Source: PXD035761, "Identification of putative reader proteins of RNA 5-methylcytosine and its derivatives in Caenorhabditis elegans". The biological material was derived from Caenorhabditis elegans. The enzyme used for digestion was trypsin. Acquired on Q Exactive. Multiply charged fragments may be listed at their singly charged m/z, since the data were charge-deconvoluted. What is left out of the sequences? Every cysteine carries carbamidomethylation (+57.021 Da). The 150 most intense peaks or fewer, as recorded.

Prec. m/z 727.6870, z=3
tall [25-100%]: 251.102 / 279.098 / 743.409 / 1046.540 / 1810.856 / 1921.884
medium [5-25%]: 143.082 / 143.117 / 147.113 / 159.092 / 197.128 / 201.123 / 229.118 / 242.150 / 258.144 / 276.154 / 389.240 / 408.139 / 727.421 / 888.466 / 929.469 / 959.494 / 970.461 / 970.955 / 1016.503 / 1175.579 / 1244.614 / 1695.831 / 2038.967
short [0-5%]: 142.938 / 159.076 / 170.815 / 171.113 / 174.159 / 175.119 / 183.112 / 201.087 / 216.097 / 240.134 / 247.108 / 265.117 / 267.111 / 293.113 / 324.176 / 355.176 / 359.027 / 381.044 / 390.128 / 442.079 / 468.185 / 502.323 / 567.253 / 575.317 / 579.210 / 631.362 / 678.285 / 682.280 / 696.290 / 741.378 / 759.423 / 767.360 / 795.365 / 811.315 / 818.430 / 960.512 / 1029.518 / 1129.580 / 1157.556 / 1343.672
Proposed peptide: AAVEN(deam)GASHVDISGEPAWIEK
How sure: 95%
Modified residues: deamidation on N5; Calculated mass: 2180.0386 Da; Matched intensity: 56%; Bonds covered: 14 of 20; Precursor neutral mass: 2180.039 Da; Order not shown by the fragments: G6-H9, G14-E15, P16-A17
Matched peaks: b(2) 143.082; AV-CO internal 143.117; y(1) 147.113; AS internal 159.076; immonium W 159.092; AV internal 171.113; IS-H2O internal 183.112; IS internal 201.123; GAS internal 216.097; VE internal 229.118; b(3) 242.150; y(2)-H2O 258.144; y(2) 276.154; PAW internal 355.176; y(3) 389.240; y(4) 575.317; y(6) 743.409; b(17)-NH3^2 795.365; y(8) 929.469; y(18)^2 970.461; y(18)^2 M+1 970.955; y(9) 1016.503; y(10) 1129.580; y(11) 1244.614; y(12) 1343.672; y(16) 1695.831; y(17) 1810.856; y(18)-H2O 1921.884; y(19) 2038.967